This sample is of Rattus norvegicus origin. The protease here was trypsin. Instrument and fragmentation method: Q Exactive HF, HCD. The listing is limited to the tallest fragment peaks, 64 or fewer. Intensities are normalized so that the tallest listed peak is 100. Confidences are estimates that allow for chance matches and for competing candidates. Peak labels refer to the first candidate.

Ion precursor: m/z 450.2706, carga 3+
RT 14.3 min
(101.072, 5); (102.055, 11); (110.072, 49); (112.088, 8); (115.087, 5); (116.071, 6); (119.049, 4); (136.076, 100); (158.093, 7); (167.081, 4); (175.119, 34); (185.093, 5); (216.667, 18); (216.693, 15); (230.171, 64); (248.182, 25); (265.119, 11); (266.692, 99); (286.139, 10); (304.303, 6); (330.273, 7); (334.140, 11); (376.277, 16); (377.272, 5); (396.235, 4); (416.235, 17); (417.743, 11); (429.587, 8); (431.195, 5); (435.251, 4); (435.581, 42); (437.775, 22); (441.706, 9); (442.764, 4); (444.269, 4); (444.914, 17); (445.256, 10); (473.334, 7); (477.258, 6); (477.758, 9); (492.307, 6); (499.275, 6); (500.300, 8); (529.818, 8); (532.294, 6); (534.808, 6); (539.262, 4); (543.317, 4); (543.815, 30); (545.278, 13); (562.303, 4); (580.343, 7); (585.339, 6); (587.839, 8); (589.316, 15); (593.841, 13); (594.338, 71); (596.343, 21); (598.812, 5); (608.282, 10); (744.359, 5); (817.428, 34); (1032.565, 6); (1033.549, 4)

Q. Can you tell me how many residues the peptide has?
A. 9 residues.

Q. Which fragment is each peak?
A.
175.12  y1 +R
266.69  y2^2+ +K(+229.16)
532.29  b4
589.32  b5 +G
817.43  b7 +LD
158.09  y1-17
444.27  precursor-18^3+
286.14  int(GLD)
112.09  imm R-17
230.17  tag ion

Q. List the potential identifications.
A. (+229.16)-SGASGLDK(+229.16)R
Probability: 0.98

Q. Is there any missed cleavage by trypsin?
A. 1 (after K8).

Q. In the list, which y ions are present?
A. y1 and y2.

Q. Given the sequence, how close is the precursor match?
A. The theoretical value, m/z 450.2698, yields a relative error of +1.7 ppm.

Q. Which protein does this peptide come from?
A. Claudin (Cldn9, Q5PPJ3), residues 206 to 214.